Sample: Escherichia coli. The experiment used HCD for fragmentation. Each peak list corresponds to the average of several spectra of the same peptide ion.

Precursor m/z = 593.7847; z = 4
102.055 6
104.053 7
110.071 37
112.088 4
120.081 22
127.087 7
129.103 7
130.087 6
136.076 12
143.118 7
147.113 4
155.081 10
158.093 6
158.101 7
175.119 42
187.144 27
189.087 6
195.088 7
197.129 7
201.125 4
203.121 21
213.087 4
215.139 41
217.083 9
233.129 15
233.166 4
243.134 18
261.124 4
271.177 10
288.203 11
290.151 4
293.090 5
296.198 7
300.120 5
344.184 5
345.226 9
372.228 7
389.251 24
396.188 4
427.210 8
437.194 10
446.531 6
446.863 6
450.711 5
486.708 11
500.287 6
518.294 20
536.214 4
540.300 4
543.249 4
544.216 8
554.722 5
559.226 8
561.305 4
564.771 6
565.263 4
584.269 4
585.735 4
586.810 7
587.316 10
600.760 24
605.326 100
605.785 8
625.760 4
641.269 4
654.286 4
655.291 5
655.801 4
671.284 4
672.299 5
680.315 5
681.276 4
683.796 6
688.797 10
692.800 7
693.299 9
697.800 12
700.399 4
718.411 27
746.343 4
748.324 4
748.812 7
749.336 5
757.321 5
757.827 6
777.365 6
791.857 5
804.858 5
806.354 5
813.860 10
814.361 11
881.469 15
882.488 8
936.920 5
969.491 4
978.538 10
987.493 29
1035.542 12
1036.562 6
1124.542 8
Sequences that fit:
1) IETLFTNDLDHGPYISETLR, carrying a potassium ion in place of a proton (+37.956 Da) at an undetermined site (confidence 0.99)
Taxon: Escherichia coli
Annotation: 175.119 is y1, 288.203 is y2, 389.251 is y3, 518.294 is y4, 605.326 is y5, 718.411 is y6, 881.469 is y7, 978.538 is y8, 1035.542 is y9, 586.810 is y10^2, 777.365 is y13^2, 243.134 is b2, 344.184 is b3, 697.800 is b12^2, 746.343 is b13^2, 158.093 is y1-NH3, 271.177 is y2-NH3, 372.228 is y3-NH3, 500.287 is y4-H2O, 587.316 is y5-H2O, 700.399 is y6-H2O, 688.797 is b12-H2O^2, 215.139 is a2, 127.087 is GP-CO internal, 155.081 is GP internal, 189.087 is SE-CO internal, 195.088 is HG internal, 201.125 is IS internal, 217.083 is SE internal, 233.129 is PY-CO internal, 261.124 is PY internal, 102.055 is imm(E), 110.071 is imm(H), 112.088 is imm(R-NH3), 120.081 is imm(F), 136.076 is imm(Y), 1036.562 is y9 M+1